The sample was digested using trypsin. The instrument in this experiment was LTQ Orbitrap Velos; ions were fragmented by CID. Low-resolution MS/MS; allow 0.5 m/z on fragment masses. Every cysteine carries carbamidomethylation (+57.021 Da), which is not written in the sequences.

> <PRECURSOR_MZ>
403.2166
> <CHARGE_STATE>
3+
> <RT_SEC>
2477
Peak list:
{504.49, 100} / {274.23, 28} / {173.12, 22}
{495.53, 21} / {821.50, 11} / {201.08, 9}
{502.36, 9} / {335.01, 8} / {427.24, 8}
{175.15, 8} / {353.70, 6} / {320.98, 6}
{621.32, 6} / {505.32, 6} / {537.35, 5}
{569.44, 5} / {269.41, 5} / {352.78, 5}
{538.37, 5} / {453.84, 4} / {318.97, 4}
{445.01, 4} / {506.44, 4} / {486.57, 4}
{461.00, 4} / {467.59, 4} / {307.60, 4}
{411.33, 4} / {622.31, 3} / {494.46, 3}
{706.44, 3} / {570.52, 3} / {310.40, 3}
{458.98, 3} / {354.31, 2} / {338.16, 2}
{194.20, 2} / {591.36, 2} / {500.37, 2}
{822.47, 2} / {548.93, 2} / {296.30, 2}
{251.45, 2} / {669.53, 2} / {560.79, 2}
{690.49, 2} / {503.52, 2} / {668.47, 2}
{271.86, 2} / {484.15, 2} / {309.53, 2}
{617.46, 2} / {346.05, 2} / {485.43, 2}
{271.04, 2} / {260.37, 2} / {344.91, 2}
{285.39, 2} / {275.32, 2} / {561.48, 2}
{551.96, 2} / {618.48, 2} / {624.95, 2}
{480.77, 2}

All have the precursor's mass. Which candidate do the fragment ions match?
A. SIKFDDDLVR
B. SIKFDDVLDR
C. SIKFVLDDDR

A, namely SIKFDDDLVR. The b and y ion matches total 17 for A, 12 for B and 6 for C.

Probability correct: 0.99
Marked peaks: y1 (175.15), y2 (274.23), y3++ (194.20), y4 (502.36), y8++ (504.49), b2 (201.08), b5 (591.36), b5++ (296.30), b6 (706.44), b6++ (353.70), b7 (821.50), b7++ (411.33), y8-H2O++ (495.53), a2 (173.12), y4 isotope (503.52), b7 isotope (822.47)